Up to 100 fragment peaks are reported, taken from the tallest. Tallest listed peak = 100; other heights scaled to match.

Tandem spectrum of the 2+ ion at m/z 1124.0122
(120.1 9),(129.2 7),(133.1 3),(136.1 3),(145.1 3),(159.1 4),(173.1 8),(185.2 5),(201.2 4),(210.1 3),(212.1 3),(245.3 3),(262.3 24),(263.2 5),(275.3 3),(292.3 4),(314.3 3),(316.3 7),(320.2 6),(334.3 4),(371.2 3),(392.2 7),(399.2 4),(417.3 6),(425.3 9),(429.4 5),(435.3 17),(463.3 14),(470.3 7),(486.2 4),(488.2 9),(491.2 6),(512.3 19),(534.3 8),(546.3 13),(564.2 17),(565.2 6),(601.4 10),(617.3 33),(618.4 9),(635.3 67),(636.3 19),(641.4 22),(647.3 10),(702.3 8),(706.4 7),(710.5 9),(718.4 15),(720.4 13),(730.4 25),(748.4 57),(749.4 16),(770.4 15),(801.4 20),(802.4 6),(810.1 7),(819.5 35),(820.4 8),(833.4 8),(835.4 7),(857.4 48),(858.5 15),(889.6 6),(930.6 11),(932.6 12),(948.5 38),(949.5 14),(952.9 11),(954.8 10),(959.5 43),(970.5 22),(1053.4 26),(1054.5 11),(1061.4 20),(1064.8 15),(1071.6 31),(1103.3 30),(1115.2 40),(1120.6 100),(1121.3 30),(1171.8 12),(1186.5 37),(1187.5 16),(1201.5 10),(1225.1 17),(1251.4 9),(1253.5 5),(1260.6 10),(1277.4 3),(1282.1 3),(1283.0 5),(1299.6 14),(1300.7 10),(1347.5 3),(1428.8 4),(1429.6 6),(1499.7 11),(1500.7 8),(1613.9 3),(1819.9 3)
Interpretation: TAFDEAIAELDTLSEESYKD [99%]
Modifications: none
Calculated mass: 2246.0114 Da
Precursor mass error: -0.7 ppm
Share of listed intensity explained: 58%
Backbone bonds with an ion: 17 of 19
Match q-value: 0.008
From protein: 14-3-3 protein zeta/delta (YWHAZ, P63104)
Protein positions: 194-213
Species: Homo sapiens
Cleavage: one end was not made by the enzyme
Residues whose order the peaks leave open: T1-A2, K19-D20
Assignments: 262.3 y2 +KD, 425.3 y3 +Y, 512.3 y4 +S, 641.4 y5 +E, 770.4 y6 +E, 857.4 y7 +S, 970.5 y8 +L, 1071.6 y9 +T, 1186.5 y10 +D, 1299.6 y11 +L, 1428.8 y12 +E, 1499.7 y13 +A, 173.1 b2 +TA, 320.2 b3 +F, 435.3 b4 +D, 564.2 b5 +E, 635.3 b6 +A, 748.4 b7 +I, 819.5 b8 +A, 948.5 b9 +E, 1061.4 b10 +L, 245.3 y2-NH3, 417.3 b4-H2O, 546.3 b5-H2O, 617.3 b6-H2O, 730.4 b7-H2O, 801.4 b8-H2O, 930.6 b9-H2O, 145.1 a2, 292.3 a3, 720.4 a7, 1115.2 prec-H2O(2+), 120.1 F immonium, 136.1 Y immonium, 565.2 b5 isotope, 618.4 b6-H2O isotope, 636.3 b6 isotope, 749.4 b7 isotope, 820.4 b8 isotope, 858.5 y7 isotope, 949.5 b9 isotope, 1187.5 y10 isotope, 1300.7 y11 isotope, 1500.7 y13 isotope

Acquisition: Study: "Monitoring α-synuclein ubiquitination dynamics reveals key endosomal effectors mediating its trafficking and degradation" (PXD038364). The sample analysed here came from Homo sapiens. Experimental condition: method: HCD, ion trap MS2, MaxQuant peak list partition of pooled runs; content: spectra pooled from all runs. Cleavage enzyme: trypsin. The fragment scans are low resolution (about ±0.5 m/z).